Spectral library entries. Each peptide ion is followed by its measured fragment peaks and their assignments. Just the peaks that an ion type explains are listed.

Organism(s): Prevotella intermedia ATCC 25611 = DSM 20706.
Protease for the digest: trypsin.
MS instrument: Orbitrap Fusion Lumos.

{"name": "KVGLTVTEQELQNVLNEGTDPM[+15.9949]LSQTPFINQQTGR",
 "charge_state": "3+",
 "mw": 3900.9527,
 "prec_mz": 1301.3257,
 "mz_array": [175.1190, 211.1444, 232.1407, 243.1091, 244.0930, 245.0957, 258.1087, 333.1885, 356.1942, 358.1802, 360.1232, 398.2767, 445.2130, 461.2477, 530.7816, 570.3979, 573.2724, 580.3824, 589.3065, 598.3939, 674.3203, 686.3235, 699.4416, 703.3494, 720.8896, 770.4236, 816.4335, 828.4838, 835.4393, 835.9387, 858.4271, 867.4376, 867.9386, 956.5405, 963.5020, 1043.5275, 1060.5549, 1085.5841, 1143.5836, 1144.5801, 1161.6022, 1198.6670, 1272.6387, 1289.6603, 1326.7283, 1358.6770, 1359.6735, 1376.6927, 1440.7694, 1489.7766, 1539.8373, 1669.8663, 1733.8641, 1766.9701],
 "intensity_array": [4, 3, 6, 3, 4, 17, 2, 10, 2, 9, 2, 3, 5, 9, 3, 3, 4, 3, 10, 8, 4, 4, 4, 41, 2, 4, 14, 5, 3, 4, 3, 6, 7, 6, 6, 7, 100, 12, 2, 3, 31, 11, 5, 15, 8, 4, 5, 33, 6, 11, 11, 14, 9, 2],
 "annotation": ["y1", "b2-NH3", "y2", "int. QN", "int. NE", "int. PM[+15.9949]", "int. EQ", "y3", "int. LQN", "int. PM[+15.9949]L", "int. DPM[+15.9949]", "b4", "int. PM[+15.9949]LS", "y4", "y9²⁺", "a6", "int. PM[+15.9949]LSQ", "b6-H2O", "y5", "b6", "int. PM[+15.9949]LSQT", "y6-NH3", "b7", "y6", "b13²⁺", "b14²⁺", "y7", "b8", "y15-CH4SO²⁺", "y15-CH4SO²⁺ M+1", "y15-H2O²⁺", "y15²⁺", "y15²⁺ M+1", "b9", "y8", "y9-NH3", "y9", "b10", "y10-H2O", "y10-NH3", "y10", "b11", "y11-NH3", "y11", "b12", "y12-H2O", "y12-NH3", "y12", "b13", "y13", "b14", "y15-CH4SO", "y15", "b16"]}
Chance of being right: 0.99

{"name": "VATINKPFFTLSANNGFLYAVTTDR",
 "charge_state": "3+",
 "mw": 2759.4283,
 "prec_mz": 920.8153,
 "mz_array": [120.0807, 136.0758, 143.1177, 171.1127, 175.1189, 254.1505, 272.1608, 492.2422, 591.3114, 662.3475, 825.4103, 938.4944, 1085.5623, 1142.5851, 1256.6260, 1370.6746, 1528.7429],
 "intensity_array": [33, 27, 22, 27, 50, 28, 36, 53, 51, 62, 91, 100, 36, 92, 27, 35, 25],
 "annotation": ["imm. F", "imm. Y", "a2", "b2", "y1", "b3-H2O", "b3", "y4", "y5", "y6", "y7", "y8", "y9", "y10", "y11", "y12", "y14"]}
Chance of being right: 0.99

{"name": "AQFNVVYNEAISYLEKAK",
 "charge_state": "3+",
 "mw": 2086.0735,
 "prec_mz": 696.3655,
 "mz_array": [120.0806, 129.1022, 130.0860, 136.0756, 147.1129, 172.1082, 183.0765, 186.1234, 200.1031, 214.1195, 235.1445, 244.0924, 262.1189, 263.1396, 278.1138, 297.1190, 313.1877, 315.1311, 328.2343, 346.2458, 361.1877, 407.1572, 460.2549, 475.2876, 560.2824, 588.3712, 714.8707, 751.4379, 764.4069, 813.9437, 838.4692, 944.4938, 945.0007, 951.5522, 1022.5869, 1151.6324, 1265.6721, 1428.7383, 1527.7997],
 "intensity_array": [37, 12, 9, 30, 19, 8, 61, 17, 100, 16, 38, 13, 79, 38, 15, 10, 20, 14, 9, 12, 61, 10, 18, 17, 12, 18, 34, 14, 43, 17, 82, 12, 22, 56, 36, 28, 49, 67, 36],
 "annotation": ["imm. F", "y1-H2O", "y1-NH3", "imm. Y", "y1", "a2", "b2-NH3", "int. NV-CO", "b2", "int. NV", "int. VY-CO", "int. NE", "int. FN", "int. VY", "int. YN", "int. NEA-H2O", "int. NVV", "int. NEA", "y3-H2O", "y3", "int. FNV", "int. YNE", "int. FNVV", "y4", "b5", "y5", "y12²⁺", "y6", "y13²⁺", "y14²⁺", "y7", "y16²⁺", "y16²⁺ M+1", "y8", "y9", "y10", "y11", "y12", "y13"]}
Chance of being right: 0.99

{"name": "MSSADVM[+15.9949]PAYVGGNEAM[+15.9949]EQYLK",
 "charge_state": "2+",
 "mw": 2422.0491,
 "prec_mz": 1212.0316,
 "mz_array": [147.1127, 169.0971, 219.0800, 245.0957, 247.1113, 260.1972, 274.1038, 288.1017, 316.1331, 332.1610, 361.1360, 362.1386, 423.2610, 431.2296, 433.1759, 474.1660, 492.1768, 551.3198, 563.2505, 573.2344, 591.2453, 674.2822, 680.3623, 720.2698, 738.2815, 763.3992, 827.3981, 834.4366, 842.3724, 843.3897, 898.4351, 1027.4755, 1077.5194, 1134.5436, 1191.5652, 1198.5411, 1255.5629, 1290.6322, 1354.6317, 1453.6957, 1517.6937, 1621.7858, 1685.7838, 1768.8214],
 "intensity_array": [12, 15, 14, 17, 17, 14, 20, 14, 16, 28, 32, 32, 19, 13, 14, 34, 42, 23, 11, 21, 23, 28, 21, 15, 22, 19, 18, 20, 16, 11, 24, 11, 10, 20, 87, 17, 91, 45, 45, 29, 24, 100, 83, 18],
 "annotation": ["y1", "int. PA", "b2", "int. M[+15.9949]P", "int. VM[+15.9949]", "y2", "int. SAD", "b3-H2O", "int. M[+15.9949]PA", "int. PAY", "int. SSAD", "int. DVM[+15.9949]", "y3", "int. PAYV", "int. ADVM[+15.9949]", "b5-H2O", "b5", "y4", "a6", "b6-H2O", "b6", "b7-CH4SO", "y5", "b7-H2O", "b7", "y6-CH4SO", "y6", "y7-CH4SO", "b9-CH4SO", "y15²⁺", "y7", "y8", "y9-CH4SO", "y10-CH4SO", "y11-CH4SO", "y10", "y11", "y12-CH4SO", "y12", "y13-CH4SO", "y13", "y15-CH4SO", "y15", "y16-CH4SO"]}
Chance of being right: 0.99